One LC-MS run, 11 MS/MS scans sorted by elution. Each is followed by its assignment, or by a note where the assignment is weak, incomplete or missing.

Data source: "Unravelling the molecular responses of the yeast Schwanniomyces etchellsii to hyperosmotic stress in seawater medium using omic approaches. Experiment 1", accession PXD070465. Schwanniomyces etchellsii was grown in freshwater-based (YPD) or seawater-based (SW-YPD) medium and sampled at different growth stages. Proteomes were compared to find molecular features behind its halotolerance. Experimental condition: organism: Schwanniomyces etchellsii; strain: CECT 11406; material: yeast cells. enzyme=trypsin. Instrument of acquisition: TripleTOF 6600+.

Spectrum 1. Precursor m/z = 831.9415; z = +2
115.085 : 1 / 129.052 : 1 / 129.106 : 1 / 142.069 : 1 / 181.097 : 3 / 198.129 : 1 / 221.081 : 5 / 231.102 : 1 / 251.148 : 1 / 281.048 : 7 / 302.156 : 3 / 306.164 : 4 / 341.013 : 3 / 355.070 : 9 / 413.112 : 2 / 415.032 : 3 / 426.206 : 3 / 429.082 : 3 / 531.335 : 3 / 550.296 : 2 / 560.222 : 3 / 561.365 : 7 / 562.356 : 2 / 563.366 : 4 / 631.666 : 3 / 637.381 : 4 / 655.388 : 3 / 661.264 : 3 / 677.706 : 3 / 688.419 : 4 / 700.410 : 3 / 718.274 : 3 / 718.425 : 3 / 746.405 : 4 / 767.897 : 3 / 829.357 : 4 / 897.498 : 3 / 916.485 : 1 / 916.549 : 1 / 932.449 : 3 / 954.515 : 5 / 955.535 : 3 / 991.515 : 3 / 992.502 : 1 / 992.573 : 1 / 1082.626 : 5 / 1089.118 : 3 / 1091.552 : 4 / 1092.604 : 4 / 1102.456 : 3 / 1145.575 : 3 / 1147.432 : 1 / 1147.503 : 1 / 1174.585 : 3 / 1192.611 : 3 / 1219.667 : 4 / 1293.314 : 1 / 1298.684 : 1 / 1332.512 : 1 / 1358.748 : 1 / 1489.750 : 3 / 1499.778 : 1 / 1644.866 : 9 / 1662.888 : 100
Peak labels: y2 (306.164) | y7 (897.498) | y8 (954.515) | y9 (1082.626) | y10 (1219.667) | b10 (1145.575) | b4-H2O (426.206) | p (1662.888)
Peptide matches:
#1 EADKHKGELHIVMR	fairly high, 90%
Error: +0.8 ppm
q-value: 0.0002
Precursor neutral mass: 1661.868 Da

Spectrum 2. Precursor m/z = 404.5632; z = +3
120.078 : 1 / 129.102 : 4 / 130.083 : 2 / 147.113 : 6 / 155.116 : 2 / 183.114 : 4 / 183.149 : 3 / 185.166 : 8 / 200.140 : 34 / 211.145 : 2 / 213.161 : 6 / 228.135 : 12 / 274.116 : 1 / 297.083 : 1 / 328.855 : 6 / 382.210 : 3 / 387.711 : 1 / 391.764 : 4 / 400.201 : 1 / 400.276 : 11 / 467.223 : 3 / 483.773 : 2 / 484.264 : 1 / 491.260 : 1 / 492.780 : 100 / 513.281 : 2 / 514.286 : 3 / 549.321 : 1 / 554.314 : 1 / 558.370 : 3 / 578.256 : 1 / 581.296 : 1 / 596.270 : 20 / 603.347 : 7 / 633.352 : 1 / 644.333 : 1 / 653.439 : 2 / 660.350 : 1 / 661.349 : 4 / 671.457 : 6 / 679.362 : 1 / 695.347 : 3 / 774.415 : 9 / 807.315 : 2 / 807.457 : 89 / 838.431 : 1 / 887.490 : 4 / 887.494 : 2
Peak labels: y1 (147.113) | y6 (603.347) | y8 (774.415) | y8 2+ (387.711) | y9 (887.494) | y10 2+ (492.780) | y10 3+ (328.855) | y11 2+ (549.321) | b2 (228.135) | y1-H2O (129.102) | y10-H2O 2+ (483.773) | y10-NH3 2+ (484.264) | a2 (200.140) | internal IP-CO (183.149) | internal IP (211.145) | internal PLGN (382.210)
Peptide matches:
#1 NIPLGNPGSSKK	high, 99%
Error: +0.6 ppm
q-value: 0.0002
Precursor neutral mass: 1210.668 Da

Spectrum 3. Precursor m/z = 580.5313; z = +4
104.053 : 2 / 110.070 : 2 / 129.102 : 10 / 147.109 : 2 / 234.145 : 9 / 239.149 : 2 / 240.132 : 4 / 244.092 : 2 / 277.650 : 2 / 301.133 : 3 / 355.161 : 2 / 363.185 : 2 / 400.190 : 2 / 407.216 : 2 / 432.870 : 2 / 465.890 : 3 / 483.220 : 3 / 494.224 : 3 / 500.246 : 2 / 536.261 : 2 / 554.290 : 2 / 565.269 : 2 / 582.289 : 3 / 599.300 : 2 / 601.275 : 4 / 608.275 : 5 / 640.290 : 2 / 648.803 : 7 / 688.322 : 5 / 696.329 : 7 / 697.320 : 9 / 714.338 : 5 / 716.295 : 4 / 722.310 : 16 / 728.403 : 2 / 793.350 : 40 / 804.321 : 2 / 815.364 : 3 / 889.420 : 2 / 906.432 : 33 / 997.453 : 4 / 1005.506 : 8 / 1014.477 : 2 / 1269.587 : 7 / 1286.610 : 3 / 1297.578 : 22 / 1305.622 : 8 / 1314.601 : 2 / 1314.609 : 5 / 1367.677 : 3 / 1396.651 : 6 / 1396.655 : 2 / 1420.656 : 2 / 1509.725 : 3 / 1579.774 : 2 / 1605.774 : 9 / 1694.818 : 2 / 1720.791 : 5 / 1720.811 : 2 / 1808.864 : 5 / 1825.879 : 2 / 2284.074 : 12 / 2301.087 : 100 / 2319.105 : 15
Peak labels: y2 (234.145) | y3 (363.185) | y4 (494.224) | y5 (608.275) | y6 (722.310) | y7 (793.350) | y8 (906.432) | y9 (1005.506) | y11 (1305.622) | y12 (1420.656) | y14 (1605.774) | y15 (1720.791) | y18 3+ (688.322) | b4 (500.246) | b6 (714.338) | b9 (1014.477) | b11 (1314.609) | b16 (1825.879) | y1-H2O (129.102) | y8-NH3 (889.420) | b2-H2O (239.149) | b2-NH3 (240.132) | b3-NH3 (355.161) | b4-NH3 (483.220) | b5-NH3 (582.289) | b6-H2O (696.329) | b6-NH3 (697.320) | b9-NH3 (997.453) | b11-NH3 (1297.578) | b11-H2O 2+ (648.803) | b12-NH3 (1396.651) | b13-NH3 (1509.725) | b14-H2O (1579.774) | b15-NH3 (1694.818) | b16-NH3 (1808.864) | a11 (1286.610) | p (2319.105) | internal DQ (244.092) | imm. M (104.053) | imm. H (110.070)
Peptide matches:
#1 QKDQVDGKDYHVLANNMESK	high, 99%
Error: -0.0 ppm
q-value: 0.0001
Precursor neutral mass: 2318.096 Da

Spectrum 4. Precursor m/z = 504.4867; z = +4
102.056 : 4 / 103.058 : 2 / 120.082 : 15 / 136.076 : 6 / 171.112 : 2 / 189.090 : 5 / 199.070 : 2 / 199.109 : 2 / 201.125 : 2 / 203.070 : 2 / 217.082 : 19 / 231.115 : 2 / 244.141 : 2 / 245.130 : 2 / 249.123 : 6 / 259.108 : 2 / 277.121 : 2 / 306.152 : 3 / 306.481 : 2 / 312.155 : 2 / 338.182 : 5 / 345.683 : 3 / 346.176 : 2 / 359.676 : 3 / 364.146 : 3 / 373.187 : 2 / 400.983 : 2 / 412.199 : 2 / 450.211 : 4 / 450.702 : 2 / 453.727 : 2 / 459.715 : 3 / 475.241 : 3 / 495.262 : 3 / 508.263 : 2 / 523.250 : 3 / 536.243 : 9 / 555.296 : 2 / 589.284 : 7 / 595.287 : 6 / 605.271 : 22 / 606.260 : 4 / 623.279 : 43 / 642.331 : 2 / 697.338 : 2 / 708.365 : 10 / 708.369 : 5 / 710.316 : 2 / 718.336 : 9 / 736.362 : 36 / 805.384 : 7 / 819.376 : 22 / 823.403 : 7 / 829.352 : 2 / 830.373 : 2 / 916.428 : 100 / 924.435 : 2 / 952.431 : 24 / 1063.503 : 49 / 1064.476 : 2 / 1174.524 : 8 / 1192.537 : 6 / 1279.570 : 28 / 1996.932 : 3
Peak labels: y2 (338.182) | y3 (475.241) | y4 (589.284) | y6 (819.376) | y7 (916.428) | y7 3+ (306.152) | y8 (1063.503) | y9 (1192.537) | y10 (1279.570) | b2 (244.141) | b3 (373.187) | b4 (536.243) | b5 (623.279) | b6 (736.362) | b7 (823.403) | b7 2+ (412.199) | b8 (952.431) | y8-H2O 2+ (523.250) | y9-H2O (1174.524) | b5-H2O (605.271) | b6-H2O 2+ (359.676) | b7-H2O (805.384) | b14-H2O 2+ (830.373) | a5 (595.287) | a6 (708.369) | internal PT-CO (171.112) | internal SE-H2O (199.070) | internal PT (199.109) | internal SL (201.125) | internal SE (217.082) | internal FP (245.130) | internal EF-CO (249.123) | internal EF-H2O (259.108) | internal EF (277.121) | internal FPT (346.176) | imm. E (102.056) | imm. F (120.082) | imm. Y (136.076)
Peptide matches:
#1 SREYSLSEFPTENHYR	high, 99%
Error: -0.2 ppm
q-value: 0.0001
Precursor neutral mass: 2013.918 Da

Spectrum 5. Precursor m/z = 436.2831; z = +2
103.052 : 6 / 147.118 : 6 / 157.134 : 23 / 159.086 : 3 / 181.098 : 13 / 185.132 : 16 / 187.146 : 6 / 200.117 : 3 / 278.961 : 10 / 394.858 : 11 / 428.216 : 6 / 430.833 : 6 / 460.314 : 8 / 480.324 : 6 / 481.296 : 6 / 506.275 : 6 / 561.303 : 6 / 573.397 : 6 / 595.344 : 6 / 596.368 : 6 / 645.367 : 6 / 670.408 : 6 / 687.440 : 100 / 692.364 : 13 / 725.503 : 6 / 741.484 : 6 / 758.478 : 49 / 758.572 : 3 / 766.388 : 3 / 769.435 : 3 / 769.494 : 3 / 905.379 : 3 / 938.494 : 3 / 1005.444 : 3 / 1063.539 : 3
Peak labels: y4 (460.314) | y5 (573.397) | y6 (687.440) | y7 (758.478) | b2 (185.132) | y6-NH3 (670.408) | b6-NH3 (595.344) | a2 (157.134)
Peptide matches:
#1 LANLTVLK	medium, 70%
#2 none of these	very low, 30%
Precursor neutral mass: 870.552 Da

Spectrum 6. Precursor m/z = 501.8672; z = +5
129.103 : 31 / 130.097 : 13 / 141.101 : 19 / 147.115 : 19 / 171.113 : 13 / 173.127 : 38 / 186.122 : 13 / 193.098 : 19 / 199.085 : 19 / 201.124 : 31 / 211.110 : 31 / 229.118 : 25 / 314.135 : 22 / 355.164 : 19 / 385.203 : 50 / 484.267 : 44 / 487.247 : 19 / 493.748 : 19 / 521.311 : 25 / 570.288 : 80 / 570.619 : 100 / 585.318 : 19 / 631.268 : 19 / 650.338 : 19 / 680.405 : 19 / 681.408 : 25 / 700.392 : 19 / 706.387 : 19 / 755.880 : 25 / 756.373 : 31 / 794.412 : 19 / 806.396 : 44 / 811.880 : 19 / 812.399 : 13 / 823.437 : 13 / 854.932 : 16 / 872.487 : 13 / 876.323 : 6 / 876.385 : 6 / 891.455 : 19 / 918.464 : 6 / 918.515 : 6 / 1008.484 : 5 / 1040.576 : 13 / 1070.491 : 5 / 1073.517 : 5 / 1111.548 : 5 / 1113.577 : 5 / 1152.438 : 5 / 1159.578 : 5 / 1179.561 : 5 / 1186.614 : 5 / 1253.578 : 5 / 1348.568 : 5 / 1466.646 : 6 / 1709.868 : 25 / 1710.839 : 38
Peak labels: y1 (147.115) | y12 2+ (755.880) | y13 2+ (806.396) | y14 2+ (854.932) | y14 3+ (570.288) | b2 (229.118) | b4 (385.203) | b5 (484.267) | y1-H2O (129.103) | b2-H2O (211.110) | b7-H2O (680.405) | a2 (201.124) | internal PTD (314.135) | y14 3+ iso1 (570.619)
Peptide matches:
#1 VEGVVITVPTDFHAHQREELTK	fairly high, 90%
Error: -1.1 ppm
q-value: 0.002
Precursor neutral mass: 2504.300 Da

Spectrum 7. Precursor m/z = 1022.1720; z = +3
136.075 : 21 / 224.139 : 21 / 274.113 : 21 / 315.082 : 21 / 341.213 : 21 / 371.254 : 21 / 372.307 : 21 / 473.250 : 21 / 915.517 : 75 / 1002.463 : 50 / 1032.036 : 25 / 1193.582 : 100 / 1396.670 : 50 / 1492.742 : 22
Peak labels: y7 (915.517) | y9 (1193.582) | y18 2+ (1032.036) | b8 (1002.463) | imm. Y (136.075)
Peptide matches:
#1 LTQQMERDPVLASDSSIYDLNKEQQR	low, 60%
#2 none of these	low, 40%
Precursor neutral mass: 3063.494 Da

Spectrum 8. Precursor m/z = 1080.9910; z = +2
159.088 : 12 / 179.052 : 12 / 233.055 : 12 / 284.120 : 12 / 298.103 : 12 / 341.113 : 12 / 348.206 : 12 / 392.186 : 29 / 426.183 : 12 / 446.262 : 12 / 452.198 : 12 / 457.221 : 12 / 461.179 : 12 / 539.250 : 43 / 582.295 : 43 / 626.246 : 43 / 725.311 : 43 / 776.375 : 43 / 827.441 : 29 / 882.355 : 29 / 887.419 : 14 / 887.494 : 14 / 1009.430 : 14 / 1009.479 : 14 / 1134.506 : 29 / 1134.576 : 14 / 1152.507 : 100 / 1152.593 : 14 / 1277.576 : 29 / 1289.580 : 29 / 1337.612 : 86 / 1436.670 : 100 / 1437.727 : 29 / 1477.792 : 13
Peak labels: y5 (582.295) | y11 (1152.507) | y13 (1337.612) | y14 (1436.670) | b5 (626.246) | b6 (725.311) | b9 (1009.479) | y11-H2O (1134.506) | internal YEV (392.186) | internal FYEV (539.250)
Peptide matches:
#1 ADFYEVVGQAPSGEESFSNK	fairly high, 90%
Error: +1.3 ppm
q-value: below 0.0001
Precursor neutral mass: 2159.967 Da

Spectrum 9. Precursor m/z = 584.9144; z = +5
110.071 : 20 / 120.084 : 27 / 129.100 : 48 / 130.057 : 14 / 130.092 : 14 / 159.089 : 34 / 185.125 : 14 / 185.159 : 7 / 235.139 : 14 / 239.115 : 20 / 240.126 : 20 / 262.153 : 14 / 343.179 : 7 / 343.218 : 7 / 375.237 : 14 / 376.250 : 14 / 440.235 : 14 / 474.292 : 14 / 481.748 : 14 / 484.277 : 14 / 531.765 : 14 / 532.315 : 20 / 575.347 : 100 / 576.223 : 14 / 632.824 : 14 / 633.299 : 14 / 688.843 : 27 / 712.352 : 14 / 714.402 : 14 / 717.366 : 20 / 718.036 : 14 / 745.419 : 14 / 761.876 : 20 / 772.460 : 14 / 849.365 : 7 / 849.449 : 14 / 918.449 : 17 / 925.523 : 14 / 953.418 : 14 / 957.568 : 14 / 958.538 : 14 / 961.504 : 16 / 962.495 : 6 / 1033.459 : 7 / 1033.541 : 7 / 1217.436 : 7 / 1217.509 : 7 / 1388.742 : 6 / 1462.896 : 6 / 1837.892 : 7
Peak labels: y2 (262.153) | y5 (575.347) | y8 (957.568) | b3 (375.237) | b8 (961.504) | b9 2+ (531.765) | b13 2+ (761.876) | b16 2+ (918.449) | b18 3+ (717.366) | b22 3+ (849.449) | b12-NH3 2+ (688.843) | imm. H (110.071) | imm. F (120.084) | imm. W (159.089)
Peptide matches:
#1 KVFAYTNHTVMTEALEKWPVTVLSR	fairly high, 90%
Error: +1.3 ppm
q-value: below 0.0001
Precursor neutral mass: 2919.536 Da

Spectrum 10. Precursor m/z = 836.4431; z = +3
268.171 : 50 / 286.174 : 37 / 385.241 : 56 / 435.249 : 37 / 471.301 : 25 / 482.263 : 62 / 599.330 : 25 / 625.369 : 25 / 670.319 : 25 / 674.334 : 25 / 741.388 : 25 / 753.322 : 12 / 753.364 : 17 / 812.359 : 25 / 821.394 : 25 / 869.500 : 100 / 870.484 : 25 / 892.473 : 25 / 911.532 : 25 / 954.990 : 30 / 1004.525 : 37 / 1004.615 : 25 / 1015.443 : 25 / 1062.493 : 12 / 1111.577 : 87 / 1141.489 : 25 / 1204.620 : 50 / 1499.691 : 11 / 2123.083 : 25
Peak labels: y5 (625.369) | y7 (869.500) | y7 2+ (435.249) | y17 2+ (954.990) | y18 2+ (1004.525) | y19 (2123.083) | y20 2+ (1111.577) | y20 3+ (741.388) | y22 2+ (1204.620) | b3 (286.174) | b4 (385.241) | b6 (599.330) | b9 (911.532) | b5-H2O (482.263)
Peptide matches:
#1 VSVVDVVGRGPDEESLPFDLHIK	fairly high, 90%
Error: +0.3 ppm
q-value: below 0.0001
Precursor neutral mass: 2506.307 Da

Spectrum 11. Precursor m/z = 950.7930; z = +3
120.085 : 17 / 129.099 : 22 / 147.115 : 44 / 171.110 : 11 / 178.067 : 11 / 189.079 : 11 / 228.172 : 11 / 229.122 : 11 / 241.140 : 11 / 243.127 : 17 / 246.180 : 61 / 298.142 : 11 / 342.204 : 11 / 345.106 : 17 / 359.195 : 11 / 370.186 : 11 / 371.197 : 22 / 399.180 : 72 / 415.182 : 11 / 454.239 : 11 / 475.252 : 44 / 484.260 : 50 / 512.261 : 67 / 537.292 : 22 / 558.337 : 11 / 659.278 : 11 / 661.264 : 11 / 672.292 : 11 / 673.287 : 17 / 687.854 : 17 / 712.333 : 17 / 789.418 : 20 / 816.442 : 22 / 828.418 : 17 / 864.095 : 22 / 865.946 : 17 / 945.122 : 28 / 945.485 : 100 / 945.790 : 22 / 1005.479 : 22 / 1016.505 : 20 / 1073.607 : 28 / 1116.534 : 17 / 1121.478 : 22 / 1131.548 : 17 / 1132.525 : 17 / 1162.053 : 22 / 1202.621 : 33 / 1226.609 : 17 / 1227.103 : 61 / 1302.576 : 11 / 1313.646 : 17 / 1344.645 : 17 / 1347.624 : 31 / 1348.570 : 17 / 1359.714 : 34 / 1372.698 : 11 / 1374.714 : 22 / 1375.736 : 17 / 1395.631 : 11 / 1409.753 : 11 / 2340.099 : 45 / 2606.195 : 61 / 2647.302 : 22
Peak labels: y1 (147.115) | y2 (246.180) | y4 (475.252) | y7 (816.442) | y8 (945.485) | y9 2+ (537.292) | y10 (1202.621) | y12 (1374.714) | y12 2+ (687.854) | y15 2+ (865.946) | y18 2+ (1016.505) | y21 2+ (1226.609) | b4 (399.180) | b5 (512.261) | b6 (672.292) | b9 (1005.479) | b12 (1347.624) | y2-H2O (228.172) | y4-H2O 2+ (229.122) | p-NH3 3+ (945.122) | internal LLD (342.204) | internal DND (345.106) | internal TEK (359.195)
Peptide matches:
#1 GFGHIC[Carbamidomethyl]FSVDNLEATEKELLDNDVK	high, 99%
Error: +1.1 ppm
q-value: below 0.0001
Precursor neutral mass: 2849.357 Da